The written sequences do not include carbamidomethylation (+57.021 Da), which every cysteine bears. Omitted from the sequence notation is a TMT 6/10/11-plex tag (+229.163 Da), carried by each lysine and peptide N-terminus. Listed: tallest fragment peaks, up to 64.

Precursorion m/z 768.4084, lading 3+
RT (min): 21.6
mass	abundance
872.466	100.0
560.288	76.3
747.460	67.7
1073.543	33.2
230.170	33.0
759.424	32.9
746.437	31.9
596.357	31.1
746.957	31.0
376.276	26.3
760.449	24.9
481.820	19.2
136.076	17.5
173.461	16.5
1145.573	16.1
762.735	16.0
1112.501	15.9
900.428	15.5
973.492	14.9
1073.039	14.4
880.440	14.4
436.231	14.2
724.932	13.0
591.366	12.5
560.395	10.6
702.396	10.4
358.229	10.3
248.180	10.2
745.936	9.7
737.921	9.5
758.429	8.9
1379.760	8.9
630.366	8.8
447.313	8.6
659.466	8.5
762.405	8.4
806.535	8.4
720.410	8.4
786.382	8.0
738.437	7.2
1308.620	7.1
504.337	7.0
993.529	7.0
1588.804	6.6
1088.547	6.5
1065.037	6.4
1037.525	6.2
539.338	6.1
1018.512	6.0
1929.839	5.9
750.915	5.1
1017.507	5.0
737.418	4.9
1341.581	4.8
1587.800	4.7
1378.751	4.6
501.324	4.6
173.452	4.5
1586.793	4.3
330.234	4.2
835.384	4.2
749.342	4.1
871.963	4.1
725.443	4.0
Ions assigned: 376.276 -> y1, 447.313 -> y2, 560.395 -> y3, 659.466 -> y4, 330.234 -> y4^2, 806.535 -> y5, 481.820 -> y6^2, 539.338 -> y7^2, 596.357 -> y8^2, 702.396 -> y10^2, 759.424 -> y11^2, 872.466 -> y13^2, 973.492 -> y15^2, 358.229 -> b1, 560.288 -> b3, 786.382 -> b5, 900.428 -> b6, 1112.501 -> b8, 1341.581 -> b10, 749.342 -> b11^2, 762.405 -> parent-H2O^3, 762.735 -> parent-NH3^3, 230.170 -> whole tag
Best match: QSDPENPDNDRFVLAK
Certainty: 0.99
Mods: only the fixed ones
Formula: C94[13C]8H161N25[15N]2O33
Calculated mass: 2302.1959 Da
Error: +3.2 ppm
Intensity explained: 49%
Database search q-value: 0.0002
Source protein: Transketolase-like protein 1 (TKTL1, P51854)
Location: 69-84
Order not shown by the fragments: S2-D3, P4-E5, P7-D8

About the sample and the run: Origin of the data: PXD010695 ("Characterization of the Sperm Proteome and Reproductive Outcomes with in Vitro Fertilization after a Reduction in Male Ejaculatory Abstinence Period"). The specimen is from Homo sapiens. Sample conditions: material: sperm from semen; clinical group: normal. The peptides result from digestion with trypsin. Fragmentation by HCD; spectra measured on Orbitrap Fusion.